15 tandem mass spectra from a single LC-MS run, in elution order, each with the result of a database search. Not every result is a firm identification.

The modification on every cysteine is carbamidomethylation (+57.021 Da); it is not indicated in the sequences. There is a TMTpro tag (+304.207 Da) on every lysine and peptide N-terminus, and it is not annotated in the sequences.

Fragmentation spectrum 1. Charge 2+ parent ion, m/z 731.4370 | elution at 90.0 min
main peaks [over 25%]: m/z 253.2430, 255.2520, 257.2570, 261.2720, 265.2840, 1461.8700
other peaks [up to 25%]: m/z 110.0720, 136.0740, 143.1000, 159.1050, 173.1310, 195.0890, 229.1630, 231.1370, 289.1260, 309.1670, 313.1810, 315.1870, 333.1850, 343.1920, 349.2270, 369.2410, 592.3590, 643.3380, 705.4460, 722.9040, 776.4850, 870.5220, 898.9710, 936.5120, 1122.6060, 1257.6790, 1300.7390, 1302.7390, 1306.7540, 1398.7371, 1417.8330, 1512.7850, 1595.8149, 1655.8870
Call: STVLALQAAGAR
Assignment confidence: probable, 90%
Backbone bonds with an ion: 3 of 11
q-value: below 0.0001
Observed mass: 1460.859 Da
Stretches of unproven order: S1-V3, L6-R12
Peak identities: [(592.36, "b3"), (705.45, "b4"), (776.49, "b5"), (870.52, "y9"), (1461.87, "p")]

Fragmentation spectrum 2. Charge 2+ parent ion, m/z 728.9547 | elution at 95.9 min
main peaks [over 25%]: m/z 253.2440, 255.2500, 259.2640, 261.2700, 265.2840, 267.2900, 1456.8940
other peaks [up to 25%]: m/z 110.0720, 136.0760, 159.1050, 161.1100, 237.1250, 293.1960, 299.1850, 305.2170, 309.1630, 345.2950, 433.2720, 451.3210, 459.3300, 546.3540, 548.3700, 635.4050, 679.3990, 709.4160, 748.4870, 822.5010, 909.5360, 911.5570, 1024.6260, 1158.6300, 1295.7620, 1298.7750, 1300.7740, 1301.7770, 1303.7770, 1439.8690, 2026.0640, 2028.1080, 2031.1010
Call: QLYLSPK
Assignment confidence: probable, 90%
Backbone bonds with an ion: 6 of 6
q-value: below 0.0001
Observed mass: 1455.895 Da
Stretches of unproven order: none
Peak identities: [(136.08, "imm. Y"), (433.27, "b1"), (451.32, "y1"), (546.35, "b2"), (548.37, "y2"), (635.41, "y3"), (709.42, "b3"), (748.49, "y4"), (822.50, "b4"), (909.54, "b5"), (911.56, "y5"), (1024.63, "y6"), (1456.89, "p")]

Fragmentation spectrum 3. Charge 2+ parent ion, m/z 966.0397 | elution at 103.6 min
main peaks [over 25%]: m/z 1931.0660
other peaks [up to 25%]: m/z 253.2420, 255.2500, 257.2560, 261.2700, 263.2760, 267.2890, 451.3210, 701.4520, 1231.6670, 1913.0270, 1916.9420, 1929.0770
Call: NNVFSCQVNIK
Assignment confidence: uncertain, 60%
Runners-up: something else, uncertain, 40%
Observed mass: 1930.065 Da
Peak identities: [(451.32, "y1"), (1931.07, "p")]

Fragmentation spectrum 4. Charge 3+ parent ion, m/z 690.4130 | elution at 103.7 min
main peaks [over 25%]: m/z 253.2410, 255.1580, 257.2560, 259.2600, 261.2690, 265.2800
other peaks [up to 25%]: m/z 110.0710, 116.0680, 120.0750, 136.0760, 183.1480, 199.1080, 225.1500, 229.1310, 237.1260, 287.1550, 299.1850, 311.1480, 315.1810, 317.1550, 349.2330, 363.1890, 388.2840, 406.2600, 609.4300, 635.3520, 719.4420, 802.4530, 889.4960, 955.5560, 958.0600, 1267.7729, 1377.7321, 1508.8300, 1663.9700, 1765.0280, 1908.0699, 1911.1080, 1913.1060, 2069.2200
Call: TPEGISIKPLYSR
Assignment confidence: probable, 90%
Backbone bonds with an ion: 5 of 12
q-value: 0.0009
Observed mass: 2068.217 Da
Stretches of unproven order: P2-E3, G4-I5, I7-K8, P9-R13
Peak identities: [(136.08, "imm. Y"), (406.26, "b1"), (635.35, "y5"), (719.44, "y10^2"), (889.50, "b6"), (1267.77, "y8"), (1663.97, "y12"), (2069.22, "p")]

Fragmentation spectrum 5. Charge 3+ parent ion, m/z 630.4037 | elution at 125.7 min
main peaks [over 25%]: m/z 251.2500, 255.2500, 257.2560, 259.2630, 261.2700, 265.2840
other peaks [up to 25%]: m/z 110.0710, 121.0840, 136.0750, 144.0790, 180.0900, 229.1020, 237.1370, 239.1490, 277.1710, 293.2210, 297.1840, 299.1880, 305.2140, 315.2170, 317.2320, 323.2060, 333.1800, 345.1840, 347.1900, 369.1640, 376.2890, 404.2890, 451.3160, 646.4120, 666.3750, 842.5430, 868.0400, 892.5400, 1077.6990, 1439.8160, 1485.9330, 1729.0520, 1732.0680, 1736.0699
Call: VFDLLNKK
Assignment confidence: probable, 90%
Backbone bonds with an ion: 4 of 7
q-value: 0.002
Observed mass: 1888.189 Da
Stretches of unproven order: F2-D3, N6-K7
Peak identities: [(305.21, "intact tag"), (376.29, "a1"), (404.29, "b1"), (451.32, "y1"), (666.38, "b3"), (892.54, "b5"), (1485.93, "y7")]

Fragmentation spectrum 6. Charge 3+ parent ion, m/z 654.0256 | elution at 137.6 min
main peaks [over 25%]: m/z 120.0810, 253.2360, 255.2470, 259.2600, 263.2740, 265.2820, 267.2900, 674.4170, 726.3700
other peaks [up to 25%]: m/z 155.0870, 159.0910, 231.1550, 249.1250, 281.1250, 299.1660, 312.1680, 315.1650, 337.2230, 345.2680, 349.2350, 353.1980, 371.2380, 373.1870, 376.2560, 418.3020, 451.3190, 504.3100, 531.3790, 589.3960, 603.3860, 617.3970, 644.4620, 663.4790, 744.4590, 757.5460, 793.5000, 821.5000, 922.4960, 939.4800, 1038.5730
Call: AAGIGFTVNVPWNGPR
Assignment confidence: secure, 99%
Backbone bonds with an ion: 8 of 15
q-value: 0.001
Observed mass: 1959.055 Da
Stretches of unproven order: A2-G3, T7-V8, N9-V10, W12-R16
Peak identities: [(120.08, "imm. F"), (159.09, "imm. W"), (312.17, "y3-NH3"), (315.17, "y5^2"), (376.26, "b1"), (504.31, "b3"), (617.40, "b4"), (674.42, "b5"), (726.37, "y6"), (821.50, "b6"), (939.48, "y8")]

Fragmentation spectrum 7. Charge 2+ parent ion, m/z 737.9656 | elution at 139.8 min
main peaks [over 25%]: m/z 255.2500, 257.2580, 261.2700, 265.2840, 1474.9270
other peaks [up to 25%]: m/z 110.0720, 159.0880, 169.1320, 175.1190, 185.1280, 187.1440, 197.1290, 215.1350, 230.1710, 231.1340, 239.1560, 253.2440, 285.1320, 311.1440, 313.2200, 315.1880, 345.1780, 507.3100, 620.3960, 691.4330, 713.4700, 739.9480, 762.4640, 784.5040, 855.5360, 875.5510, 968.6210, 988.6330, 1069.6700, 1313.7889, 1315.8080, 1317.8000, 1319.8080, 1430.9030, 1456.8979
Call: TTLAAIIVGVGR
Assignment confidence: probable, 90%
Backbone bonds with an ion: 8 of 11
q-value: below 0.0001
Observed mass: 1473.917 Da
Stretches of unproven order: V8-G11
Peak identities: [(175.12, "y1"), (507.31, "b2"), (620.40, "b3"), (691.43, "b4"), (713.47, "y7"), (762.46, "b5"), (784.50, "y8"), (855.54, "y9"), (875.55, "b6"), (968.62, "y10"), (988.63, "b7"), (1069.67, "y11"), (1474.93, "p")]

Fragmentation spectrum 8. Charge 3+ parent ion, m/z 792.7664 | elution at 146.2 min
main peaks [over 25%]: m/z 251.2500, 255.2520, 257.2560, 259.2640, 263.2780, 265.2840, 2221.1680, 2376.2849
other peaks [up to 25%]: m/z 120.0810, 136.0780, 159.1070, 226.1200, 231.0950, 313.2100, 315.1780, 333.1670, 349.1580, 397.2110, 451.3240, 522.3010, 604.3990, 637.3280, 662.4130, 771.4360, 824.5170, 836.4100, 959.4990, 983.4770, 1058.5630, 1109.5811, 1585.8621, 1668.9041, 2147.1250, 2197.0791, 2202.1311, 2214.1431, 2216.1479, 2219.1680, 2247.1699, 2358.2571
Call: CLEEFPNLKDFISR
Assignment confidence: probable, 90%
Backbone bonds with an ion: 4 of 13
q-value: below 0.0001
Observed mass: 2375.277 Da
Stretches of unproven order: C1-E4, P6-K9, F11-R14
Peak identities: [(120.08, "imm. F"), (522.30, "y4"), (637.33, "y5"), (836.41, "b4"), (983.48, "b5"), (2376.28, "p")]

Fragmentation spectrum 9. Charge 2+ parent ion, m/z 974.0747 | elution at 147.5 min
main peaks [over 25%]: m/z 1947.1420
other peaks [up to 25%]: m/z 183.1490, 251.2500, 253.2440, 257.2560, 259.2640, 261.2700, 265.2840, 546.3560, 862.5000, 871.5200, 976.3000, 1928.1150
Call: GALPLDTITFYK
Assignment confidence: probable, 90%
Backbone bonds with an ion: 3 of 11
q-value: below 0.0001
Observed mass: 1946.135 Da
Stretches of unproven order: G1-L3, P4-D6, T7-I8, T9-K12
Peak identities: [(546.36, "b3"), (862.50, "y4"), (871.52, "b6"), (1947.14, "p")]

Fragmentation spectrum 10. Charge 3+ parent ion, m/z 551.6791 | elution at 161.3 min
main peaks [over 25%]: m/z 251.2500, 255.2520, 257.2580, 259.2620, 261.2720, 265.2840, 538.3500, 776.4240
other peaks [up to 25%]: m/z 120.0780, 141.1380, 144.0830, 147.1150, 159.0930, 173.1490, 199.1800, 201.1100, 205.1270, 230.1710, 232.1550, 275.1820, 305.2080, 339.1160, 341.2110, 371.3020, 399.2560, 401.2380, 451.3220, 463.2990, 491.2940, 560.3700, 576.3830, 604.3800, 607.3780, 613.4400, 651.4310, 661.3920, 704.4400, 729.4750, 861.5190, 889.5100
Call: WLGDLILSK
Assignment confidence: secure, 99%
Backbone bonds with an ion: 8 of 8
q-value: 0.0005
Observed mass: 1652.015 Da
Stretches of unproven order: none
Peak identities: [(159.09, "imm. W"), (451.32, "y1"), (463.30, "a1"), (491.29, "b1"), (538.35, "y2"), (576.38, "a2"), (604.38, "b2"), (651.43, "y3"), (661.39, "b3"), (776.42, "b4"), (861.52, "a5"), (889.51, "b5")]

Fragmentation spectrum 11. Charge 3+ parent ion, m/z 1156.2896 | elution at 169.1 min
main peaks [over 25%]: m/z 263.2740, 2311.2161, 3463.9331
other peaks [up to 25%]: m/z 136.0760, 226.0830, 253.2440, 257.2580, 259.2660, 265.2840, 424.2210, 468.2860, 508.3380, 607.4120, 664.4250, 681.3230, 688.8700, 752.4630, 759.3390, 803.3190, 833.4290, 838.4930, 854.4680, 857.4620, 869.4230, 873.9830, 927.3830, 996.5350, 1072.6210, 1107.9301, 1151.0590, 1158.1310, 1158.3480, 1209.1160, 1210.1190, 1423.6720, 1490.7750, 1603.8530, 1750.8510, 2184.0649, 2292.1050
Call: MLDINNQQLDLSNWQEAVVLSSGVGK
Assignment confidence: uncertain, 60%
Runners-up: something else, uncertain, 40%
Observed mass: 3465.847 Da
Peak identities: [(508.34, "y2"), (607.41, "y3"), (664.43, "y4"), (838.49, "y6")]

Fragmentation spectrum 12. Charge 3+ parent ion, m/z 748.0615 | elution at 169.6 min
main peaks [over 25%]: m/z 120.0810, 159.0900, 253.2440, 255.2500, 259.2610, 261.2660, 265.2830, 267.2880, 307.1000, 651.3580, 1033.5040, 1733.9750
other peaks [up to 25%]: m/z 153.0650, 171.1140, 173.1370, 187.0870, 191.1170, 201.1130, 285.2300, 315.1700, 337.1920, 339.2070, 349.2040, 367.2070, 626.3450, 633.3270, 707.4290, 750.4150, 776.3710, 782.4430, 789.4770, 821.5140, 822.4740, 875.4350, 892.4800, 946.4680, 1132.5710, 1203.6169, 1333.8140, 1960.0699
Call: MQSVAAFAVSAVASQWER
Assignment confidence: secure, 99%
Backbone bonds with an ion: 9 of 17
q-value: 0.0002
Observed mass: 2241.163 Da
Stretches of unproven order: M1-S3, A13-R18
Peak identities: [(120.08, "imm. F"), (159.09, "imm. W"), (633.33, "b3-H2O"), (651.36, "b3"), (750.42, "b4"), (776.37, "y6"), (875.44, "y7"), (892.48, "b6"), (946.47, "y8"), (1033.50, "y9"), (1132.57, "y10"), (1203.62, "y11")]

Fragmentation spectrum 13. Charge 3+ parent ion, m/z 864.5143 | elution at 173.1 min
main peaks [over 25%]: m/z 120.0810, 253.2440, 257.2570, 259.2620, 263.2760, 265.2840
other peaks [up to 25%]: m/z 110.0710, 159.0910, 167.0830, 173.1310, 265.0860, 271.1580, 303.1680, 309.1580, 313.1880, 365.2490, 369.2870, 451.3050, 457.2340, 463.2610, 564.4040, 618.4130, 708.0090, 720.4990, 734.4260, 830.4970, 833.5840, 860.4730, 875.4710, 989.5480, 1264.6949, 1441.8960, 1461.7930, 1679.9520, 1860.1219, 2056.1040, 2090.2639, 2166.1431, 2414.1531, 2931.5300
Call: LSIPDLQENFPSLLGVLK
Assignment confidence: probable, 90%
Backbone bonds with an ion: 6 of 17
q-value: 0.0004
Observed mass: 2590.521 Da
Stretches of unproven order: L1-I3, P4-D5, L6-F10, P11-L13, G15-V16, L17-K18
Peak identities: [(120.08, "imm. F"), (564.40, "y2"), (618.41, "b3"), (720.50, "y4"), (830.50, "b5"), (833.58, "y5"), (1461.79, "b10")]

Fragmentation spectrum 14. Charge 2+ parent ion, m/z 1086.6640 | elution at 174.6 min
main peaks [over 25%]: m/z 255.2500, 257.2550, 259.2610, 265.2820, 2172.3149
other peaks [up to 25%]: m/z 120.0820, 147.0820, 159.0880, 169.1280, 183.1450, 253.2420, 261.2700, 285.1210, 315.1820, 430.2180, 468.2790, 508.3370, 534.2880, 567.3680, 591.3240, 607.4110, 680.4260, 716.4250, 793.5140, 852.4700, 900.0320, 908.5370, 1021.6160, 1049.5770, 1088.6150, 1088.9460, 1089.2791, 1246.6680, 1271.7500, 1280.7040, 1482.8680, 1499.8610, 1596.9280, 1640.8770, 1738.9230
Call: YVILDIPLLFETK
Assignment confidence: probable, 90%
Backbone bonds with an ion: 5 of 12
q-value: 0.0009
Observed mass: 2171.313 Da
Stretches of unproven order: V2-I3, P7-K13
Peak identities: [(120.08, "imm. F"), (468.28, "b1"), (680.43, "b3"), (793.51, "b4"), (908.54, "b5"), (1021.62, "b6"), (2172.31, "p")]

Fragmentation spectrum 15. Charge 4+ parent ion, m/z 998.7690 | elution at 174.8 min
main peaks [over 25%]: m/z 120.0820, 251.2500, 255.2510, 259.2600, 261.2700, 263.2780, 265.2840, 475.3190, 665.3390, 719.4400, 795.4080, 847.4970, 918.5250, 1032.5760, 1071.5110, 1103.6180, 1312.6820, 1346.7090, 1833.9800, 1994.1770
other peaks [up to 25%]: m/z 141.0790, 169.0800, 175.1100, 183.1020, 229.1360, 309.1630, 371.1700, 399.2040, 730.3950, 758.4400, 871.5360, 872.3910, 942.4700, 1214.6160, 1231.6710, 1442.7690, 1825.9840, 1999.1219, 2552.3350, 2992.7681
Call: MLMDFEQLQPGDSVIQNASNSGVGQAVIQIASALR
Assignment confidence: uncertain, 60%
Runners-up: something else, uncertain, 40%
Observed mass: 3991.047 Da
Peak identities: [(120.08, "imm. F"), (758.44, "y7"), (795.41, "b4"), (871.54, "y8"), (942.47, "b5"), (1071.51, "b6"), (2552.34, "y26")]

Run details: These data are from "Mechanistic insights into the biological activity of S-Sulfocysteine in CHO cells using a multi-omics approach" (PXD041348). Organism of origin: Cricetulus griseus. Sample conditions: run type: fraction series; strain: CHO-K1 GS; material: cells; extract: tryptic peptides, high pH reversed-phase fraction; fraction: fraction 4. Proteolysis: trypsin. The mass spectrometer was timsTOF Pro.